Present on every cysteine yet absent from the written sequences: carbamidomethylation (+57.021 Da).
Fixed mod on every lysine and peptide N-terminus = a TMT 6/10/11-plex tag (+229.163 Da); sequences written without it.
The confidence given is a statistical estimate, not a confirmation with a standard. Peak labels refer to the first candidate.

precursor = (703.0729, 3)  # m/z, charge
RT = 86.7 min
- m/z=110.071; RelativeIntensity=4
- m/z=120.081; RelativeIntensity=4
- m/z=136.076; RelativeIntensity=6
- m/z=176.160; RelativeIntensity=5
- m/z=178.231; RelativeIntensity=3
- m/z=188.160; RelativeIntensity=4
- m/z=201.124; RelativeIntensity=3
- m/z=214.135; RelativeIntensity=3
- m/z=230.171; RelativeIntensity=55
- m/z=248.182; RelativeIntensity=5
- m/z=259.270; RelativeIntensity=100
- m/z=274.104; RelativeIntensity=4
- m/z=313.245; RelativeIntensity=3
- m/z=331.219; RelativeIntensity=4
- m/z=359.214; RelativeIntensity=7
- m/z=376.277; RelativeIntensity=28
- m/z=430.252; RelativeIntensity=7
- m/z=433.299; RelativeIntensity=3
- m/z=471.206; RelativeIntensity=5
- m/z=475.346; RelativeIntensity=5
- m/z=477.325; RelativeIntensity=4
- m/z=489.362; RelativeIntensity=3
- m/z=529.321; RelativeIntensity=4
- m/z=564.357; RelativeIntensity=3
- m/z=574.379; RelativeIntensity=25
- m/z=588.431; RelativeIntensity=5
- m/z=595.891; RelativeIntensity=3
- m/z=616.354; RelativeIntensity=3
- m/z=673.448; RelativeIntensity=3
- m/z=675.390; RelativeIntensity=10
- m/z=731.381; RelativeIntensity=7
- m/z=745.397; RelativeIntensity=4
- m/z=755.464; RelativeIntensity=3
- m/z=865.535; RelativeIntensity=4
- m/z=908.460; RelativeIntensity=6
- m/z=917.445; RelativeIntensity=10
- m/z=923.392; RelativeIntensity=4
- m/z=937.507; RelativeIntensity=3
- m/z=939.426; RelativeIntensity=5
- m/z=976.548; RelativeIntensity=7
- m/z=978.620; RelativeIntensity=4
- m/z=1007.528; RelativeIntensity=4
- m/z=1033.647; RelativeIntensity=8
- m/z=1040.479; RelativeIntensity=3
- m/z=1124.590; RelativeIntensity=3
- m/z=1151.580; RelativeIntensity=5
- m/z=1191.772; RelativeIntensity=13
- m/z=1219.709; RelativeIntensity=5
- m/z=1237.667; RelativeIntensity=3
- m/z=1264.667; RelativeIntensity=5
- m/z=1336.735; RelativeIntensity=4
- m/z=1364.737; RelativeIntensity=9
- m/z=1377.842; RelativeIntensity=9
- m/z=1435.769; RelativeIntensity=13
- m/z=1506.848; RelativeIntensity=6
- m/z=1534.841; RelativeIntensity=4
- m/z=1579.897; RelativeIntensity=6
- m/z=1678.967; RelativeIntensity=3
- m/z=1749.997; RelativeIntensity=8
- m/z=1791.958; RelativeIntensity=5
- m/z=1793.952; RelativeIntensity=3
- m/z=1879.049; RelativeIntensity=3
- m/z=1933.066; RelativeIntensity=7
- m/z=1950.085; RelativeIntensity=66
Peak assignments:
- 376.28: y1 +K
- 477.33: y2 +T
- 574.38: y3 +P
- 673.45: y4 +V
- 359.21: b1 +E
- 430.25: b2 +A
- 529.32: b3 +V
- 616.35: b4 +S
- 731.38: b5 +D
- 939.43: b7 +AD(na)
- 1151.58: b9 +VI
- 1264.67: b10 +I
- 331.22: a1
- 230.17: intact tag
Interpretation: EAVSDADVIIVAVPTK + a sodium ion in place of a proton (+21.982 Da) (site open)
Est. probability: 0.90
Protein match: Glycerol-3-phosphate dehydrogenase [NAD(P)+] (gpsA, P46919); Organism: Bacillus subtilis; Observed mass: 2106.197 Da

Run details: The sample was sourced from Bacillus subtilis PY79. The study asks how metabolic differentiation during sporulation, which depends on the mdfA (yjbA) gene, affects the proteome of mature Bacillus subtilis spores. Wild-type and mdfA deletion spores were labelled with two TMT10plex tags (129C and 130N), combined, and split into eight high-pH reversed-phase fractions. Sample details: strain: PY79; material: mature spores; extract: high pH reversed-phase peptide fraction; fraction: 3. Proteins were digested with trypsin. Spectra were acquired on Orbitrap Fusion.